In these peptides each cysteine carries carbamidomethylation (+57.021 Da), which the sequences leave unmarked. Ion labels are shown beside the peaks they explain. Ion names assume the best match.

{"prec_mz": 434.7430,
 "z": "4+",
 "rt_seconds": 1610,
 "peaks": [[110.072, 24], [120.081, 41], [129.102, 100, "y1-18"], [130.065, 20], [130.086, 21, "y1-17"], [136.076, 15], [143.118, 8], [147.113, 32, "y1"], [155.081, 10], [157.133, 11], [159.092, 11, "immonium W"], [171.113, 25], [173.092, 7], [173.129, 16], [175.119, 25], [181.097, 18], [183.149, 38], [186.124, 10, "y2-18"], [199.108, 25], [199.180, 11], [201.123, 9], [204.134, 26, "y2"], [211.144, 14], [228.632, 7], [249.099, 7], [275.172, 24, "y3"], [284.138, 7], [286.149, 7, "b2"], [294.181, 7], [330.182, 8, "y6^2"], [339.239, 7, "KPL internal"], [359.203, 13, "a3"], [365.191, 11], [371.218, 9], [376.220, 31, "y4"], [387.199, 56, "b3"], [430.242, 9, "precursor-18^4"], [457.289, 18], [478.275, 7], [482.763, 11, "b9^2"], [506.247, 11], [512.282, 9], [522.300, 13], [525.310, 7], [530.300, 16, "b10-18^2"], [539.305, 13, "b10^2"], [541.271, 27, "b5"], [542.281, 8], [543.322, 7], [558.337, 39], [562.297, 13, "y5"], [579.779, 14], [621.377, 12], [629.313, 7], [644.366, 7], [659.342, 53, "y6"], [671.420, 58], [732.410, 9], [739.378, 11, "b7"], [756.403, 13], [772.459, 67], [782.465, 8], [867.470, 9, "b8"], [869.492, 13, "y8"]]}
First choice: RETPGPTKPLPWTAGK (99%)
Modifications: none | Theoretical neutral mass: 1734.9417 Da | Mass error: +0.7 ppm | Explained intensity: 43% | Bonds covered: 12 of 15 | Measured neutral mass: 1734.943 Da | Stretches of unproven order: R1-E2, P4-G5, P6-T7

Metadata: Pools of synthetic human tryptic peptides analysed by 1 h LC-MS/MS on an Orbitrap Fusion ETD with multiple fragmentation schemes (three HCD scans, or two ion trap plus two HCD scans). Recorded for this sample: run type: standard. The data were collected using HCD fragmentation. No biological sample was used; the peptides were synthesised.